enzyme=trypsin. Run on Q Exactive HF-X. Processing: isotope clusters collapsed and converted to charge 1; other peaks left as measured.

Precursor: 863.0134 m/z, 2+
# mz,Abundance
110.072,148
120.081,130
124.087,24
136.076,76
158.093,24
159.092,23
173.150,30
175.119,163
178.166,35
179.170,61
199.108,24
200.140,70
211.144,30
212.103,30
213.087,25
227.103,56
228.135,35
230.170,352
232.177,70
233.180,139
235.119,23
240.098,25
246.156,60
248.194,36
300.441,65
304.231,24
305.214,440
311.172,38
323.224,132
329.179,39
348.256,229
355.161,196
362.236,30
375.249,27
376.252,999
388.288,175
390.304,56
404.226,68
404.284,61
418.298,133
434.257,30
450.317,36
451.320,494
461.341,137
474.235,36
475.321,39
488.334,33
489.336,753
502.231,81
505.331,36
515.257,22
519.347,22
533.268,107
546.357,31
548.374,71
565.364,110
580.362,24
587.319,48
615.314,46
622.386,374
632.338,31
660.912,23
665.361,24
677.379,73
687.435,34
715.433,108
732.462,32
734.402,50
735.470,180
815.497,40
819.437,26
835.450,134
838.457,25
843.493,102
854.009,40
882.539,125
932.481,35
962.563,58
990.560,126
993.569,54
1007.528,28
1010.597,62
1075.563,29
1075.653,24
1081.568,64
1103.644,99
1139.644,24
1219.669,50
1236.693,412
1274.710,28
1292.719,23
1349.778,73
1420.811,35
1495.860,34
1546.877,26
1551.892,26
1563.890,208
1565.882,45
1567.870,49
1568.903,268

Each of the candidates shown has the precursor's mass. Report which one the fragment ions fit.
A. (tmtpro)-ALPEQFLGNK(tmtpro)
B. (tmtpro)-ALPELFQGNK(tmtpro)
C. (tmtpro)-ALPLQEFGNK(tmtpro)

The peptide is (tmtpro)-ALPEQFLGNK(tmtpro) (A). Matched b and y ions: 16 for A, 12 for B and 10 for C.

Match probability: 99%
Marked peaks: b(1) (376.252); b(2) (489.336); y(1) (451.320); whole tag (305.214); y(8) (1236.693); y(3) (622.386); a(1) (348.256); internal PEQ (355.161); y(4) (735.470); a(2) (461.341); F immonium (120.081); b(6) (990.560); y(5) (882.539); y(2) (565.364); b(4) (715.433); b(5) (843.493); b(7) (1103.644); internal PEQF (502.231); y(9) (1349.778); y(6) (1010.597); a(6) (962.563); internal PE (227.103); y(6)-NH3 (993.569); y(8)-NH3 (1219.669); internal PEQFL (615.314); a(5) (815.497); precursor-H2O^2 (854.009); a(4) (687.435); internal LP (211.144); b(9) (1274.710); a(7) (1075.653); y(7) (1139.644); internal PE-CO (199.108)